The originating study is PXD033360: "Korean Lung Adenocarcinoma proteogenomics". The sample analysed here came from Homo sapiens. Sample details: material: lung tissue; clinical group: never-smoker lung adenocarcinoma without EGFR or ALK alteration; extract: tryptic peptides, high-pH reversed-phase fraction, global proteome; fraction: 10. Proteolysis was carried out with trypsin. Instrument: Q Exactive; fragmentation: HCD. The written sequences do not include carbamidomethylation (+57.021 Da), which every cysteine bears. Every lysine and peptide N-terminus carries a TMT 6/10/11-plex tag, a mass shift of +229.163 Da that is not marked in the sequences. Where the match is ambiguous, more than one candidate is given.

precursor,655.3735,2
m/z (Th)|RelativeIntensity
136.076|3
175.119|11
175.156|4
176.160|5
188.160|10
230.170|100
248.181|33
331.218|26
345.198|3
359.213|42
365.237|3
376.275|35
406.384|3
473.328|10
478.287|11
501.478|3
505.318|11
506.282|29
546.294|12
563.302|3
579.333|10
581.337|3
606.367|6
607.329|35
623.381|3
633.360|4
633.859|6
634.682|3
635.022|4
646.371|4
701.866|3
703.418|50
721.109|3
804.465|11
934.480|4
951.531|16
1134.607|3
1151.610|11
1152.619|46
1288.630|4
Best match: EFTPTEK (high, 99%)
Modifications: only the fixed ones; Molecular formula: C54[13C]8H98N10[15N]2O18; Monoisotopic mass: 1308.7331 Da; Backbone bonds with an ion: 6 of 6; Precursor neutral mass: 1308.732 Da; Peptide ends: one end was not made by the enzyme; Residues whose order the peaks leave open: none
Peak identities:
intact tag	230.170
a1	331.218
b1	359.213
y1	376.275
a2	478.287
y2	505.318
b2	506.282
a3	579.333
y3	606.367
b3	607.329
p-H2O++	646.371
y4	703.418
y5	804.465
b6	934.480
y6	951.531